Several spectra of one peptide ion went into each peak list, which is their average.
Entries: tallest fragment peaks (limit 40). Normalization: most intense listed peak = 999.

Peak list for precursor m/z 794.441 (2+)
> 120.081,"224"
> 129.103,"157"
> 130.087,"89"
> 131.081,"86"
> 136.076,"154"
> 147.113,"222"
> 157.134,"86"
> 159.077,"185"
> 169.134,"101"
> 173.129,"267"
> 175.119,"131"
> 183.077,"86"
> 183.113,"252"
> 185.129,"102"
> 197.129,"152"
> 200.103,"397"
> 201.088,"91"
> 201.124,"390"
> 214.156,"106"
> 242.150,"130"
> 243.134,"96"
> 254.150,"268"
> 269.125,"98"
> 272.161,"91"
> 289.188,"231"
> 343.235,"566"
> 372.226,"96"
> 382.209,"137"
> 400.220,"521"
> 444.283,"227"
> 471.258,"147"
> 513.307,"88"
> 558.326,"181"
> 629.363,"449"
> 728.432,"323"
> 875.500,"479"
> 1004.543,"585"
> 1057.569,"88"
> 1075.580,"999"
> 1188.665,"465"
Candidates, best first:
  ISAQLAEFVANTPVK (0.99)
Modifications: none; Share of listed intensity explained: 91%; Bonds covered: 12 of 14; From protein: Uncharacterized protein YjjI (yjjI, P37342); Taxon: Escherichia coli; Stretches of unproven order: I1-S2, P13-V14
Matched peaks:
147.113: y1
343.235: y3
444.283: y4
558.326: y5
629.363: y6
728.432: y7
875.500: y8
1004.543: y9
1075.580: y10
1188.665: y11
201.124: b2
272.161: b3
400.220: b4
513.307: b5
129.103: y1-H2O
130.087: y1-NH3
1057.569: y10-H2O
183.113: b2-H2O
254.150: b3-H2O
382.209: b4-H2O
173.129: a2
372.226: a4
131.081: internal SA-CO
157.134: internal LA-CO
159.077: internal SA
169.134: internal PV-CO
183.077: internal AE-H2O
185.129: internal LA
197.129: internal PV
200.103: internal AQ
201.088: internal AE
214.156: internal QL-CO
242.150: internal QL
120.081: imm(F)

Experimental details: Biological source: Escherichia coli. Precursor fragmentation: HCD.